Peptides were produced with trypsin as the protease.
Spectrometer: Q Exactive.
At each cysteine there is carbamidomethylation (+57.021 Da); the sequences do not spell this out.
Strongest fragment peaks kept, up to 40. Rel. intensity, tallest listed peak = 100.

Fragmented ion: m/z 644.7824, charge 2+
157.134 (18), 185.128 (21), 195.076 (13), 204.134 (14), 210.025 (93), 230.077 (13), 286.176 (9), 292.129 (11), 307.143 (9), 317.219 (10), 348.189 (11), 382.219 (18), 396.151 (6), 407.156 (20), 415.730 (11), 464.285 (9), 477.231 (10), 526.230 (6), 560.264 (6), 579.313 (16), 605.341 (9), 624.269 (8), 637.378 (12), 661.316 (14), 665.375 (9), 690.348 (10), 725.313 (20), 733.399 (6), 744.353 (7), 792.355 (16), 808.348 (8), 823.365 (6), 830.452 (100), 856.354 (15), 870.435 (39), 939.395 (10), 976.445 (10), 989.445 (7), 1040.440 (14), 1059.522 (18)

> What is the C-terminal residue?
Lysine (K)

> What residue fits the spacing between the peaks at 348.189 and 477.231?
Observed 129.042, residue mass 129.043, matched to glutamate (E).

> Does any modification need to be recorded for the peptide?
Yes: oxidation on M4 and oxidation on M7.

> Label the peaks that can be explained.
  185.128 b2
  725.313 y6
  157.134 a2
  792.355 y7-64
  856.354 y7
  661.316 y6-64
  1040.440 y9-64
  348.189 y3
  477.231 y4
  939.395 y8-64
  286.176 b3
  624.269 y5
  560.264 y5-64

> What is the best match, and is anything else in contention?
IATM[+15.9949]MTM[+15.9949]ENSK, 0.98

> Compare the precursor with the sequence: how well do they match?
The calculated value is m/z 644.7827, and the resulting error is -0.5 ppm.

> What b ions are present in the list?
b2 and b3.

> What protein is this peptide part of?
Apolipoprotein B-100 (LOC106571178, A0A1S3M854), residues 2043 to 2053.

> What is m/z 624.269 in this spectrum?
The signal at m/z 624.269 is annotated y5: the last 5 residues (MENSK), charge 1+.